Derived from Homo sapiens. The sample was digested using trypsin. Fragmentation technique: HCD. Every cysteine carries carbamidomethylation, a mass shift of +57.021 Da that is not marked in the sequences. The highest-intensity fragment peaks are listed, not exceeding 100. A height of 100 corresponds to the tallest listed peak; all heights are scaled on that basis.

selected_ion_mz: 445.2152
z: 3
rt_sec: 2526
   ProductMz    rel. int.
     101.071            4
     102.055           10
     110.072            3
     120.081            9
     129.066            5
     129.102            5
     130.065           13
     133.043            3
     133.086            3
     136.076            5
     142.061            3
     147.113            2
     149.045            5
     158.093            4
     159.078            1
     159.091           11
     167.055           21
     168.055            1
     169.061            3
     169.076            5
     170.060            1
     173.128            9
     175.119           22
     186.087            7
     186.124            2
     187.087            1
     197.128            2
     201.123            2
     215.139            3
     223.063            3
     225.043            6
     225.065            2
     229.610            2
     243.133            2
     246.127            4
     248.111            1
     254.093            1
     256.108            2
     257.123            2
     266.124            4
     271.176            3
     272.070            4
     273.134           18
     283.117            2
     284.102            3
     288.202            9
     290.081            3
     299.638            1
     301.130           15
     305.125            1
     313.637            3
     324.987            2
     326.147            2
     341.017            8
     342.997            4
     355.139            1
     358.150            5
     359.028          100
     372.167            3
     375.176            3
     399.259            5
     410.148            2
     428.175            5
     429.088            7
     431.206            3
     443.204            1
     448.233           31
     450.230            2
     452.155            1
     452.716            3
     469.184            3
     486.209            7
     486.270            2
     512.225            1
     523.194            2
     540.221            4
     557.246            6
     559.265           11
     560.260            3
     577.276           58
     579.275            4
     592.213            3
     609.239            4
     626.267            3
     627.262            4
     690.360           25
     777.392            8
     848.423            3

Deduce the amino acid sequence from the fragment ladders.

A precursor at m/z 445.2152 with charge 3+ means a neutral mass of 1332.624 Da.

y ladder as read from the C-terminus, with water plus a proton (19.018) as the base:
y1 175.119: +156.101 = R
y2 288.202: +113.083 = L/I
y3 448.233: +160.031 = C(+57.02)
y4 577.276: +129.043 = E
y5 690.360: +113.084 = L/I
y6 777.392: +87.032 = S
y7 848.423: +71.031 = A
From: last y ion; to: whole peptide (MH+); difference: 485.21 = a stretch of undetermined residues

b series from the N-terminal end, starting value H+ (1.007):
b2 301.130: +300.123 = a gap, perhaps H + Y, or N + W
b3 358.150: +57.020 = G
b4 486.209: +128.059 = Q
b5 557.246: +71.037 = A

Sequence with mass gaps: <300.123>GQASLECLR. L = Leu or Ile.

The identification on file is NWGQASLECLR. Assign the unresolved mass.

NW weighs 300.122, for the gap of 300.123.
Its calculated mass is 1332.624 Da, and the precursor gives 1332.624.

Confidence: 0.99
Annotated peaks: 175.12 [y1], 288.20 [y2], 448.23 [y3], 577.28 [y4], 690.36 [y5], 777.39 [y6], 848.42 [y7], 301.13 [b2], 358.15 [b3], 486.21 [b4], 557.25 [b5], 158.09 [y1-NH3], 271.18 [y2-NH3], 431.21 [y3-NH3], 559.27 [y4-H2O], 283.12 [b2-H2O], 284.10 [b2-NH3], 469.18 [b4-NH3], 540.22 [b5-NH3], 626.27 [b6-H2O], 273.13 [a2], 159.08 [internal AS], 173.13 [internal SL-CO], 186.09 [internal GQ], 201.12 [internal SL], 215.14 [internal LE-CO], 243.13 [internal LE], 257.12 [internal GQA], 272.07 [internal EC-H2O], 290.08 [internal EC], 372.17 [internal WGQ], 443.20 [internal WGQA], 101.07 [Imm-Q], 102.06 [Imm-E], 133.04 [Imm-C(cam)], 159.09 [Imm-W]